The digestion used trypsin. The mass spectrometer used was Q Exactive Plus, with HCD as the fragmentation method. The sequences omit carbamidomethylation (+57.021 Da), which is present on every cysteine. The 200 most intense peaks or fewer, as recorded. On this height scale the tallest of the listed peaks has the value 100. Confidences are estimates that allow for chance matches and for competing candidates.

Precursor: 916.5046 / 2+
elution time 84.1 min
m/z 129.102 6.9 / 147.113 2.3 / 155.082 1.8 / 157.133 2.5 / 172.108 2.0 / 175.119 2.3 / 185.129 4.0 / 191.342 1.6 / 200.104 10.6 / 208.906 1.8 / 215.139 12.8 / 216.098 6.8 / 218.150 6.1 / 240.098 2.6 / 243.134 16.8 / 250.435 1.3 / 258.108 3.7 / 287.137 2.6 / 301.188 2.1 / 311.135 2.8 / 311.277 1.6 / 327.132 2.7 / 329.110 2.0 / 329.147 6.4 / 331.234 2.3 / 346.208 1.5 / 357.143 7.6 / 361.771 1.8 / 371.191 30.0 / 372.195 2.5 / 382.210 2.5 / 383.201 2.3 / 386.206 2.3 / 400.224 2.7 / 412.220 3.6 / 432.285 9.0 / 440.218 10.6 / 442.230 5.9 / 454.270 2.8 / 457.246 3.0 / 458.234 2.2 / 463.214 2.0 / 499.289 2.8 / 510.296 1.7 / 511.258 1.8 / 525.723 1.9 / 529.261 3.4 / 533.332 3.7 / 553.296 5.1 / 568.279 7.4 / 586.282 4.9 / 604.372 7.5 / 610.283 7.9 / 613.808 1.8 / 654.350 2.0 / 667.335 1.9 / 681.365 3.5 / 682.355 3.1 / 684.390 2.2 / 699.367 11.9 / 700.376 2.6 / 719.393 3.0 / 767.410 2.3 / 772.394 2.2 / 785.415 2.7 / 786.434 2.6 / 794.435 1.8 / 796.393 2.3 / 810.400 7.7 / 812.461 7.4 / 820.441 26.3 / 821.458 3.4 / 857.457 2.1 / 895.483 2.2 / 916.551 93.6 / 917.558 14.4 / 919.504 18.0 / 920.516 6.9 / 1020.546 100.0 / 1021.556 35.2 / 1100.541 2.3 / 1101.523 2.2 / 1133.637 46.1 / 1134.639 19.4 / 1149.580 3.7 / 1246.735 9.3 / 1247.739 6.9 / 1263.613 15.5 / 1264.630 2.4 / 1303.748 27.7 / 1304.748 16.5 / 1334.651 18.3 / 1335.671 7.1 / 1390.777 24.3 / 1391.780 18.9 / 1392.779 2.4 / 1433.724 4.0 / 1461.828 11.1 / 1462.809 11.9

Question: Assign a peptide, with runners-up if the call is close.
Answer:
1. LEQASGLITVTDATTLAK, probability 0.99

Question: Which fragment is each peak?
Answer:
147.113 y1
218.150 y2
331.234 y3
432.285 y4
533.332 y5
604.372 y6
719.393 y7
820.441 y8
919.504 y9
1133.637 y11
1246.735 y12
1303.748 y13
1390.777 y14
1461.828 y15
243.134 b2
371.191 b3
442.230 b4
529.261 b5
586.282 b6
699.367 b7
129.102 y1-H2O
786.434 y16-H2O++
794.435 b8-H2O
895.483 b9-H2O
215.139 a2
157.133 LA-CO internal
172.108 QA-CO internal
185.129 LA internal
200.104 QA internal
216.098 ASG internal
240.098 EQ-H2O internal
258.108 EQ internal
287.137 QAS internal
311.135 EQA-H2O internal
329.147 EQA internal
372.195 b3 isotope
700.376 b7 isotope
1134.639 y11 isotope
1247.739 y12 isotope
1304.748 y13 isotope
1391.780 y14 isotope
1392.779 y14 2nd isotope